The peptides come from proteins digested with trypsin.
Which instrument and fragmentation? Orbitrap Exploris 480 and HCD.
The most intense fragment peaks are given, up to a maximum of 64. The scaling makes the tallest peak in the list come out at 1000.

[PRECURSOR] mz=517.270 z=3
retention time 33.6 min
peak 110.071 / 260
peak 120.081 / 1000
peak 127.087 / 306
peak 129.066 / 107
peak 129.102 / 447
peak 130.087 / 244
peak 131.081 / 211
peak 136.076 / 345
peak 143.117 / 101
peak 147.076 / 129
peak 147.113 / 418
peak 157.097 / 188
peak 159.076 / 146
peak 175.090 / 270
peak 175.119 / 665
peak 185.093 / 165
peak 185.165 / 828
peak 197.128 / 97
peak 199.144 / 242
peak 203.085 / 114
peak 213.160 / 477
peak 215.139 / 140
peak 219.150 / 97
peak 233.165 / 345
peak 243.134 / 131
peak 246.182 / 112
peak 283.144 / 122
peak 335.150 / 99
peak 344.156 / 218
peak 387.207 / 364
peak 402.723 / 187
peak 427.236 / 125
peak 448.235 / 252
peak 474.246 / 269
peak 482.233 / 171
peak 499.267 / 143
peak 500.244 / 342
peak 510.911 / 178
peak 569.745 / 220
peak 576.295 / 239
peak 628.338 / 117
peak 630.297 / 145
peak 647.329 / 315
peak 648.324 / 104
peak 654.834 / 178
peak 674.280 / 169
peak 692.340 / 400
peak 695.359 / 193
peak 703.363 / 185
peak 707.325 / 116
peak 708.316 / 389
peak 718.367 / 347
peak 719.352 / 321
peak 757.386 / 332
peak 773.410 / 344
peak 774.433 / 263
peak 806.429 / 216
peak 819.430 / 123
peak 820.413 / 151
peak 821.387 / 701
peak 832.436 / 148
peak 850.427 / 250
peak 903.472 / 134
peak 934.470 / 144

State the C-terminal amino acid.
R = arginine.

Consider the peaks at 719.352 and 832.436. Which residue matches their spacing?
Peak-to-peak difference 113.084; matches leucine or isoleucine (L/I), residue mass 113.084.

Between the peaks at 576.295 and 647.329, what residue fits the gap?
The distance between the peaks is 71.034, which fits the residue mass of alanine (A), 71.037.

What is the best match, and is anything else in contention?
AGLPHNEIAAQIC[+57.0215]R
Assignment confidence: almost certain

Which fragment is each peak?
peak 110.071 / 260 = Imm-H
peak 120.081 / 1000 = n/a
peak 127.087 / 306 = n/a
peak 129.066 / 107 = b2
peak 129.102 / 447 = n/a
peak 130.087 / 244 = n/a
peak 131.081 / 211 = n/a
peak 136.076 / 345 = n/a
peak 143.117 / 101 = n/a
peak 147.076 / 129 = n/a
peak 147.113 / 418 = n/a
peak 157.097 / 188 = n/a
peak 159.076 / 146 = n/a
peak 175.090 / 270 = n/a
peak 175.119 / 665 = y1
peak 185.093 / 165 = n/a
peak 185.165 / 828 = n/a
peak 197.128 / 97 = n/a
peak 199.144 / 242 = n/a
peak 203.085 / 114 = n/a
peak 213.160 / 477 = n/a
peak 215.139 / 140 = n/a
peak 219.150 / 97 = n/a
peak 233.165 / 345 = n/a
peak 243.134 / 131 = n/a
peak 246.182 / 112 = n/a
peak 283.144 / 122 = n/a
peak 335.150 / 99 = y2
peak 344.156 / 218 = n/a
peak 387.207 / 364 = n/a
peak 402.723 / 187 = n/a
peak 427.236 / 125 = n/a
peak 448.235 / 252 = y3
peak 474.246 / 269 = n/a
peak 482.233 / 171 = n/a
peak 499.267 / 143 = n/a
peak 500.244 / 342 = n/a
peak 510.911 / 178 = n/a
peak 569.745 / 220 = n/a
peak 576.295 / 239 = y4
peak 628.338 / 117 = n/a
peak 630.297 / 145 = y5-NH3
peak 647.329 / 315 = y5
peak 648.324 / 104 = n/a
peak 654.834 / 178 = y11²⁺
peak 674.280 / 169 = n/a
peak 692.340 / 400 = n/a
peak 695.359 / 193 = n/a
peak 703.363 / 185 = n/a
peak 707.325 / 116 = n/a
peak 708.316 / 389 = n/a
peak 718.367 / 347 = y6
peak 719.352 / 321 = b7
peak 757.386 / 332 = n/a
peak 773.410 / 344 = n/a
peak 774.433 / 263 = n/a
peak 806.429 / 216 = n/a
peak 819.430 / 123 = n/a
peak 820.413 / 151 = n/a
peak 821.387 / 701 = n/a
peak 832.436 / 148 = b8
peak 850.427 / 250 = n/a
peak 903.472 / 134 = b9
peak 934.470 / 144 = n/a

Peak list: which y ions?
y1, y2, y3, y4, y5, y6 and y11.

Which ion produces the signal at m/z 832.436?
The annotation at m/z 832.436 is b8, which stands for the first 8 residues (AGLPHNEI), charge 1+.

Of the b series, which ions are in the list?
b2, b7, b8 and b9.